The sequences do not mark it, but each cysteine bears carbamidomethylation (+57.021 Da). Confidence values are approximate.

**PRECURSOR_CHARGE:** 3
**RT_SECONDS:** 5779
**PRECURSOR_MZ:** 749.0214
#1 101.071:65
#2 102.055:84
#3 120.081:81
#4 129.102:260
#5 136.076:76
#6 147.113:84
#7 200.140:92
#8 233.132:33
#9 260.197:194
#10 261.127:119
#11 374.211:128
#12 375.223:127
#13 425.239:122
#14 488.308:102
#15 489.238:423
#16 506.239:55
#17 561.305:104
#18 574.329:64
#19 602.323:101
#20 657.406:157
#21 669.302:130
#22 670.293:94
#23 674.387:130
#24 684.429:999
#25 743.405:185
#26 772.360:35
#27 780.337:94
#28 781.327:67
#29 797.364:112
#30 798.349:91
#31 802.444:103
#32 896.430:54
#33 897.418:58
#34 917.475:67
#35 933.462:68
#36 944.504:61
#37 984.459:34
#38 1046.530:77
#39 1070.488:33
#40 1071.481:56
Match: KGDFLLQN[+0.9840]EESSVQYCQAK
Certainty: 90%
Mods: deamidation on N8
Formula: C96H149N25O35S
Precursor error: +2.5 ppm
Bond coverage: 10 of 18
Source protein: Guanylate-binding protein 6 (GBP6, Q6ZN66)
Organism: Homo sapiens
Observed mass: 2244.042 Da
Order not fixed by the main ion series: K1-L5, C16-A18
Annotation: 147.11: y1, 506.24: y4, 669.30: y5, 797.36: y6, 896.43: y7, 1070.49: y9, 561.31: b5, 674.39: b6, 802.44: b7, 917.48: b8, 129.10: y1-H2O, 200.14: y2-H2O, 780.34: y6-NH3, 101.07: imm(Q), 102.06: imm(E), 120.08: imm(F), 136.08: imm(Y)

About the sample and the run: The sample was prepared from Homo sapiens. Sample details: material: stimulated saliva; extract: LysC and trypsin digest; method: nano-LC C18 reversed phase, Q Exactive HF, top12 DDA HCD. Protein digestion was performed with trypsin. Note that fragmentation was by HCD.